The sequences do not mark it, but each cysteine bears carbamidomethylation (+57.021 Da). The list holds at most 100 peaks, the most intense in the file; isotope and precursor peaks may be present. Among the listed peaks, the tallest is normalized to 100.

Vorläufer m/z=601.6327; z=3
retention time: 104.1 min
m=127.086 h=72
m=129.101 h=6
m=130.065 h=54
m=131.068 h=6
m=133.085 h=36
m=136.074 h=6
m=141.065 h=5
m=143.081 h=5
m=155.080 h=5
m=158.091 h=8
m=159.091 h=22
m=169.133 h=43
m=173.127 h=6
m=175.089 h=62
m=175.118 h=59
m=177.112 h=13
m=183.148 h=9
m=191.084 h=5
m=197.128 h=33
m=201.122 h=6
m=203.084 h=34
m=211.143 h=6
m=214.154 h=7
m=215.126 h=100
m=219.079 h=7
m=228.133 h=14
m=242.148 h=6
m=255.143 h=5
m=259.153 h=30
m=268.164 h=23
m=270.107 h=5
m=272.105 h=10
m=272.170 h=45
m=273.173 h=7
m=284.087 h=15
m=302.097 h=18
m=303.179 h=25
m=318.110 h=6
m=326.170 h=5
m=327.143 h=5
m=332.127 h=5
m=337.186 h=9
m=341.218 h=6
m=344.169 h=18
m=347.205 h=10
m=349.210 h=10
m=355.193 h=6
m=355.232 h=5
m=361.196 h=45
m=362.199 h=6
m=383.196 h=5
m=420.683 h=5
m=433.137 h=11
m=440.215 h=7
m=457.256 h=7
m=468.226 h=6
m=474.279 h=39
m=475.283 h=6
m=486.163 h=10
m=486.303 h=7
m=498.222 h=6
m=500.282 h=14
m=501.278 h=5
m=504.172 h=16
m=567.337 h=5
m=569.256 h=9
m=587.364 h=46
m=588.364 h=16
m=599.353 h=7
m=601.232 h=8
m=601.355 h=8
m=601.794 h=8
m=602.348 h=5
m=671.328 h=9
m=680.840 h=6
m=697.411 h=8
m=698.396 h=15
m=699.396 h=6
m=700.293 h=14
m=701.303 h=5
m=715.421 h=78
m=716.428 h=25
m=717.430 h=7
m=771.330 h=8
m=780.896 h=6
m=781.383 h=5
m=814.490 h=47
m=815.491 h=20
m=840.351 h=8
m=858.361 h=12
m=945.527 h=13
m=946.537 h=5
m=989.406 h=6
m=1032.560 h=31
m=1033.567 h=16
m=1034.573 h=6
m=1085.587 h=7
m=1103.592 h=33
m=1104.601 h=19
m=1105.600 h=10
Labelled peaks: 715.421 (y5) | 175.089 (a2) | 175.118 (y1) | 814.490 (y6) | 587.364 (y4) | 361.196 (y2) | 169.133 (internal-PV-CO) | 474.279 (y3) | 203.084 (b2) | 1103.592 (y9) | 197.128 (internal-PV) | 1032.560 (y8) | 716.428 (y5 13C) | 268.164 (internal-PVA) | 159.091 (W immonium) | 815.491 (y6 13C) | 1104.601 (y9 13C) | 302.097 (internal-EGD) | 344.169 (y2-NH3) | 504.172 (b5) | 1033.567 (y8 13C) | 588.364 (y4 13C) | 284.087 (internal-EGD-H2O) | 698.396 (y5-NH3) | 228.133 (internal-VQ) | 700.293 (b7) | 945.527 (y7) | 858.361 (b9) | 433.137 (internal-MEGD) | 1105.600 (y9 13C2) | 486.163 (b5-H2O) | 771.330 (b8) | 158.091 (y1-NH3) | 840.351 (b9-H2O) | 214.154 (internal-QL-CO) | 219.079 (internal-SM) | 1085.587 (y9-H2O) | 717.430 (y5 13C2) | 457.256 (y3-NH3) | 1034.573 (y8 13C2) | 475.283 (y3 13C) | 242.148 (internal-QL) | 989.406 (b10) | 355.193 (internal-PVAS) | 341.218 (internal-VQL) | 362.199 (y2 13C) | 699.396 (y5-NH3 13C) | 318.110 (internal-MEG) | 355.232 (internal-QLL) | 946.537 (y7 13C) | 332.127 (b3) | 191.084 (internal-SM-CO) | 270.107 (internal-GDP)
Best match: AMEGDPVASMVQLLWR
P(correct): 99%
Alternative assignments: none
Modified residues: none
Calculated mass: 1801.8855 Da
Share of listed intensity explained: 61%
Backbone bonds with an ion: 12 of 15
Protein: Putative Universal stress protein (NITMOv2_2991, A0A0K2GEL7)
Residues: 94-109
Precursor neutral mass: 1801.876 Da

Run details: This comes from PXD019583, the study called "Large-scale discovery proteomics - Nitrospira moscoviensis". Sampled organism(s): Nitrospira moscoviensis. Conditions of this sample: run type: fraction series; strain: M-1; genome: NZ_CP011801.1; material: cells; medium: NOB mineral salts medium with nitrite; setting: membrane bioreactor, steady state; extract: soluble protein fraction, high pH reversed-phase fractionated; fraction: high pH fraction 8. The peptides result from digestion with trypsin. MS/MS acquired on Q Exactive.